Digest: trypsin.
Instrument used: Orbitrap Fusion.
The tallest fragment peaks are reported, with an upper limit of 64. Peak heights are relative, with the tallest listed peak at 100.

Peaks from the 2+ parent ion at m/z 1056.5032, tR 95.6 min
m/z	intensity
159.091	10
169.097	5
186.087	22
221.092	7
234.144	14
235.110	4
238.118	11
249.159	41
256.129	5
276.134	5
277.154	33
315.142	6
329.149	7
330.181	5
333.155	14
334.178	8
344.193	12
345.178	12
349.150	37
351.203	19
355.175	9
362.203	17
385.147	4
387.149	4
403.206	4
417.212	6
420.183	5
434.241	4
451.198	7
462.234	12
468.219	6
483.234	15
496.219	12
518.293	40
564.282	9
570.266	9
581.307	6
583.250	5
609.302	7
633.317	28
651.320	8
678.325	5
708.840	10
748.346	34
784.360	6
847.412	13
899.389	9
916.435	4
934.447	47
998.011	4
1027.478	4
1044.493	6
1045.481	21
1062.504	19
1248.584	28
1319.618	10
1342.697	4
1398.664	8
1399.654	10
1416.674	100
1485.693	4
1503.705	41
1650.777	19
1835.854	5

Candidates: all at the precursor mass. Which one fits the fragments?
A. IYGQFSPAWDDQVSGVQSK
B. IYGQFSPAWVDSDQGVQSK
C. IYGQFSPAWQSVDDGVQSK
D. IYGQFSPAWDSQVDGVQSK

Answer: C
Match counts for b and y ions: 15 for A, 15 for B, 19 for C and 16 for D.

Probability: 0.99
Peak annotations:
159.091,imm. W
169.097,internal PA
186.087,internal GQ
221.092,internal YG
234.144,y2
235.110,internal FS
238.118,internal SPA-H2O
249.159,a2
256.129,internal SPA
276.134,internal QF
277.154,b2
333.155,internal GQF
334.178,b3
344.193,y3-H2O
345.178,y3-NH3
349.150,internal YGQ
355.175,internal PAW
362.203,y3
387.149,internal VDDG
434.241,a4
462.234,b4
483.234,internal PAWQ
496.219,internal YGQF
518.293,y5
570.266,internal PAWQS
581.307,a5
609.302,b5
633.317,y6
678.325,b6-H2O
708.840,y13^2
748.346,y7
847.412,y8
916.435,y9-H2O
934.447,y9
1044.493,y10-H2O
1045.481,y10-NH3
1062.504,y10
1248.584,y11
1319.618,y12
1398.664,y13-H2O
1399.654,y13-NH3
1416.674,y13
1485.693,y14-H2O
1503.705,y14
1650.777,y15
1835.854,y17